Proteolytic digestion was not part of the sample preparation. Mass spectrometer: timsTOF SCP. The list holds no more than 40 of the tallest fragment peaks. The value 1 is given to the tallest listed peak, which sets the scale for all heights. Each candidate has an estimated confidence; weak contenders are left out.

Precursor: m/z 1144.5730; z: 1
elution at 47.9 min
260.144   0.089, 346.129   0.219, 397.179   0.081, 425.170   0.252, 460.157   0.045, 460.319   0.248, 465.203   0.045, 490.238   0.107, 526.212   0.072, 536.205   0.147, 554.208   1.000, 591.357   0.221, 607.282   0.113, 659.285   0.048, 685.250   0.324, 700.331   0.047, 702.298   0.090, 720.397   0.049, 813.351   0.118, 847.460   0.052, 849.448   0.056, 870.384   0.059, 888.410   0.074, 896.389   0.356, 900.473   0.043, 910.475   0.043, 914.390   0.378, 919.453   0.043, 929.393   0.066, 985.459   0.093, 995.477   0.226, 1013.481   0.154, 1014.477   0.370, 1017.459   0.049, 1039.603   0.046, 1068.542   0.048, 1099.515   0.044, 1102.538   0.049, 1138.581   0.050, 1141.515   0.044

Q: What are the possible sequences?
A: [-17.0265]-QPSEEMKTVL (confidence 99%)

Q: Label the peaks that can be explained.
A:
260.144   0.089 [int(MK)], 346.129   0.219 [int(SEE)], 397.179   0.081 [a4], 425.170   0.252 [b4], 460.157   0.045 [n/a], 460.319   0.248 [y4], 465.203   0.045 [n/a], 490.238   0.107 [int(EMKT)], 526.212   0.072 [a5], 536.205   0.147 [b5-H2O], 554.208   1.000 [b5], 591.357   0.221 [y5], 607.282   0.113 [n/a], 659.285   0.048 [n/a], 685.250   0.324 [b6], 700.331   0.047 [n/a], 702.298   0.090 [n/a], 720.397   0.049 [y6], 813.351   0.118 [b7], 847.460   0.052 [n/a], 849.448   0.056 [y7], 870.384   0.059 [n/a], 888.410   0.074 [n/a], 896.389   0.356 [b8-H2O], 900.473   0.043 [n/a], 910.475   0.043 [n/a], 914.390   0.378 [b8], 919.453   0.043 [y8-NH3], 929.393   0.066 [n/a], 985.459   0.093 [a9], 995.477   0.226 [b9-H2O], 1013.481   0.154 [b9], 1014.477   0.370 [n/a], 1017.459   0.049 [n/a], 1039.603   0.046 [n/a], 1068.542   0.048 [n/a], 1099.515   0.044 [n/a], 1102.538   0.049 [n/a], 1138.581   0.050 [n/a], 1141.515   0.044 [n/a]

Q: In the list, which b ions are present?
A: b4, b5, b6, b7, b8 and b9.

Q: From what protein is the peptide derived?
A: TBC1 domain family member 5 (TBC1D5, Q92609), residues 232 to 241.

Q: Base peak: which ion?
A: Peak at m/z 554.208, assigned b5: the first 5 residues (QPSEE), charge 1+.

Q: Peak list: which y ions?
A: y4, y5, y6 and y7.